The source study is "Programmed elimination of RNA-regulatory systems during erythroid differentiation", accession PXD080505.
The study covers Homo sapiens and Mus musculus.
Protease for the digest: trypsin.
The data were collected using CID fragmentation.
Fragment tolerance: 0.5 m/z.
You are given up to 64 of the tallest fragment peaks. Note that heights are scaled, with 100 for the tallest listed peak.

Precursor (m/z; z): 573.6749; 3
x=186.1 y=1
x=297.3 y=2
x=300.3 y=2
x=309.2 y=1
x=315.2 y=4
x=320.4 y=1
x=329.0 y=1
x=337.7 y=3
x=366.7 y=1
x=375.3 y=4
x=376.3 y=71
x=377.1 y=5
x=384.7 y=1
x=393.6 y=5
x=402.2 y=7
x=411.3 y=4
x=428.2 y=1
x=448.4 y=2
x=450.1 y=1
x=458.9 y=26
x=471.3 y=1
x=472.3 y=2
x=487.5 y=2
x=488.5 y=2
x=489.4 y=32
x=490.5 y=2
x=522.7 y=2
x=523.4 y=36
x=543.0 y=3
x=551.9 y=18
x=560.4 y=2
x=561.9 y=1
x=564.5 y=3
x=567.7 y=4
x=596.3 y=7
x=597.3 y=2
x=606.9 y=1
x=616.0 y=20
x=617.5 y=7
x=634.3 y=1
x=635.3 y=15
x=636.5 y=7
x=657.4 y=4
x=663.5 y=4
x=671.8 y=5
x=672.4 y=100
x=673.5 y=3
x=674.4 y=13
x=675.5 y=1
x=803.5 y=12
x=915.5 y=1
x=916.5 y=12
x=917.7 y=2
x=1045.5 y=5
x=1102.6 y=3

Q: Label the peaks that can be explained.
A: 672.4 is b10++ | 376.3 is y1 | 523.4 is b7++ | 489.4 is y2 | 458.9 is y6++ or b6++ | 616.0 is b9++ | 551.9 is b8++ | 635.3 is b3 | 674.4 is y4 | 803.5 is y5 or b5 | 916.5 is b6 or y6 | 617.5 is y3 | 636.5 is b3 iso1 | 377.1 is y1 iso1 | 1045.5 is b7 | 657.4 is y4-NH3 | 567.7 is prec-H2O+++ | 663.5 is b10-H2O++ | 1102.6 is b8 | 337.7 is y4++ | 472.3 is b2 | 490.5 is y2 iso1 | 675.5 is y4 iso1

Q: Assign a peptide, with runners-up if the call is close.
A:
* (+229.16)-ELYPALEGQLK(+229.16) - secure, 99%